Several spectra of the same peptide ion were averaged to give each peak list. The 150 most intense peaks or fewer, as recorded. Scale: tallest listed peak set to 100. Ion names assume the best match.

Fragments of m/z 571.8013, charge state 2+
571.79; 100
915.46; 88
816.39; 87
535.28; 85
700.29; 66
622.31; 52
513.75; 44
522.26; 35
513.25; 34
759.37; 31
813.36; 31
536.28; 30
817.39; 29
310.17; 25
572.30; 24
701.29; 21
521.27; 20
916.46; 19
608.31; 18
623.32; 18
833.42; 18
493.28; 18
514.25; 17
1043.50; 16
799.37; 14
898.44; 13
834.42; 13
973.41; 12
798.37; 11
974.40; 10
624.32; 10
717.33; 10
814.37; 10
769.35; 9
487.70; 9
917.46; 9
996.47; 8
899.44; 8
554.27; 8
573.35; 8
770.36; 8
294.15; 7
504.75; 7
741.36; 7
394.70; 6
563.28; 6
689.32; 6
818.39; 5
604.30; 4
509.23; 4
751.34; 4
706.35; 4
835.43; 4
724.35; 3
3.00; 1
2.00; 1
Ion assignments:
y2	310.17
y4	535.28
y5	622.31
y6	759.37
y7	816.39
y8	915.46
y9	1043.50
y9++	522.26
b5	521.27
b6	608.31
b8	833.42
b9	996.47
y5-H2O	604.30
y6-H2O	741.36
y7-H2O	798.37
y7-NH3	799.37
y8-NH3	898.44
y9-H2O++	513.25
y9-NH3++	513.75
a5	493.28
precursor-NH3++	563.28
precursor++	571.79
int(VGH)	294.15
y9-NH3++ isotope	514.25
y4 isotope	536.28
precursor++ isotope	572.30
y5 isotope	623.32
y5 2nd isotope	624.32
y7 isotope	817.39
y7 2nd isotope	818.39
b8 isotope	834.42
b8 2nd isotope	835.43
y8-NH3 isotope	899.44
y8 isotope	916.46
y8 2nd isotope	917.46
Assignment: VQVGHSPQYK (confidence 0.99)
Mods: none
Order not shown by the fragments: P7-Q8

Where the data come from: Sample species: Zea mays. The fragments were produced by CID.